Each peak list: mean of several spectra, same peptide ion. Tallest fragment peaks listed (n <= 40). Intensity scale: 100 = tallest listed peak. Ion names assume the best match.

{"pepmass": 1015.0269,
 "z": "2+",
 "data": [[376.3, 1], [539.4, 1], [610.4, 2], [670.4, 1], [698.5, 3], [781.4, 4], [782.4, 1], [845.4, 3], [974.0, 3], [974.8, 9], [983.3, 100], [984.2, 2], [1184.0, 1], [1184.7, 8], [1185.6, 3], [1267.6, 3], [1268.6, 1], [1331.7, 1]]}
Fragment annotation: 376.3 y1, 539.4 y2, 610.4 y3, 698.5 b5, 845.4 b6, 1184.7 y9, 1185.6 y9 iso1, 1331.7 y10
First choice: (tmt)-NGPSLM(ox)PGGSFEAYK(tmt) [90%]
Modifications: a TMT 6/10/11-plex tag on the N-terminus, oxidation on M6 and a TMT 6/10/11-plex tag on K15; Elemental formula: C85[13C]8H143N19[15N]2O27S; Theoretical neutral mass: 2028.0392 Da; Stretches of unproven order: N1-L5, P7-E12

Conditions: The sample was prepared from Zea mays. Fragmentation used: CID. Fragments were measured at unit resolution, so match them within 0.5 m/z.